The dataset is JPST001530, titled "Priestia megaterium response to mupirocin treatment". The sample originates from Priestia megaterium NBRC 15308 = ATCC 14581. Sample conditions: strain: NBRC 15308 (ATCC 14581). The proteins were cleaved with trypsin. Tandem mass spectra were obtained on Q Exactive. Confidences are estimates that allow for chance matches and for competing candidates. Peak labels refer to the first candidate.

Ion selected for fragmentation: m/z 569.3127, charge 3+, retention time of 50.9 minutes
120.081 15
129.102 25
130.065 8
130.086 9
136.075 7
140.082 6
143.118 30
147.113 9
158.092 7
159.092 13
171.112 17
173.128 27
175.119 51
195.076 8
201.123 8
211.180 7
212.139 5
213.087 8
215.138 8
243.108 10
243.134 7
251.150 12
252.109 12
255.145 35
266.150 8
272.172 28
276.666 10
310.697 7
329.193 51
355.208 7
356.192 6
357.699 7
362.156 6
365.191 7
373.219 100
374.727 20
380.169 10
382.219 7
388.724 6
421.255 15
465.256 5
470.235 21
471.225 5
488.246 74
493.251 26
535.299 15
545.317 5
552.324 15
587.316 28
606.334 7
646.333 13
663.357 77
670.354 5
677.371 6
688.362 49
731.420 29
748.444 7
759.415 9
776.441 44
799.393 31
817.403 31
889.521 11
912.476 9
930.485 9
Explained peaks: y1+ +R (175.12) | y2+ +P (272.17) | y3+ +T (373.22) | y4+ +D (488.25) | y5+ +V (587.32) | y6+ +T (688.36) | y7+ +E (817.40) | y8+ +L (930.49) | b2+ +AV (171.11) | b4+ +IH (421.26) | b5+ +N (535.30) | b6+ +Q (663.36) | b7+ +L (776.44) | b7++ (388.72) | b8+ +L (889.52) | y1-NH3+ (158.09) | y2-NH3+ (255.15) | y3-H2O+ (355.21) | y3-NH3+ (356.19) | y4-H2O+ (470.24) | y4-NH3+ (471.23) | y6-H2O+ (670.35) | y7-H2O+ (799.39) | y8-H2O+ (912.48) | b6-NH3+ (646.33) | b7-NH3+ (759.42) | a2+ (143.12) | a7+ (748.44) | int(TV-CO) (173.13) | int(TV) (201.12) | int(LE-CO) (215.14) | int(NQ) (243.11) | int(LE) (243.13) | int(IH) (251.15) | int(HN) (252.11) | int(IHN) (365.19) | int(HNQ) (380.17) | int(IHNQ) (493.25)
Likeliest peptide: AVIHNQLLETVDTPR
Match confidence: 0.99
Elemental formula: C74H124N22O24
Calculated monoisotopic mass: 1704.9159 Da
Error: +0.2 ppm
Cleavages seen: 12 of 14
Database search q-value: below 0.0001
Measured neutral mass: 1704.916 Da